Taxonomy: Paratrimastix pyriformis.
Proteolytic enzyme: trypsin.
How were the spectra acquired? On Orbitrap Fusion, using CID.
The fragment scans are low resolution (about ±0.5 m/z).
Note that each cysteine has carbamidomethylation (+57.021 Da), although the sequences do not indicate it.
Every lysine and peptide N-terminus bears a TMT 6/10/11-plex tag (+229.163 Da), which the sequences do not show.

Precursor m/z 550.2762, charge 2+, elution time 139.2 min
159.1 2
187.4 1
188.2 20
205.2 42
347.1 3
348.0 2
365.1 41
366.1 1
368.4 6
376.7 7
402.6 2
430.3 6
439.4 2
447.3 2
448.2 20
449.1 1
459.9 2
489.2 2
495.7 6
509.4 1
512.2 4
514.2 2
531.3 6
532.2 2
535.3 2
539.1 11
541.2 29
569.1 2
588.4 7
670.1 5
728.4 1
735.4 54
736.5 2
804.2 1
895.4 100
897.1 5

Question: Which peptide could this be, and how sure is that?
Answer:
1. SLTGFCW	0.99

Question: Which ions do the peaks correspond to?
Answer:
205.2 → y1
365.1 → y2
512.2 → y3
430.3 → b2
531.3 → b3
588.4 → b4
735.4 → b5
895.4 → b6
188.2 → y1-NH3
347.1 → y2-H2O
541.2 → precursor-H2O++
159.1 → imm W
366.1 → y2 isotope
532.2 → b3 isotope
736.5 → b5 isotope

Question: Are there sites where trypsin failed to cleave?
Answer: There are none.

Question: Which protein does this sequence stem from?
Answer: Ubiquitinconjugating enzyme subfamily protein (PAPYR_6789, A0ABQ8UK41), residues 329 to 335.

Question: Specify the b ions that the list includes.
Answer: b2, b3, b4, b5 and b6.

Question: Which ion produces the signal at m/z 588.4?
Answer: Peak m/z 588.4 -> b4: the first 4 residues (SLTG), charge 1+.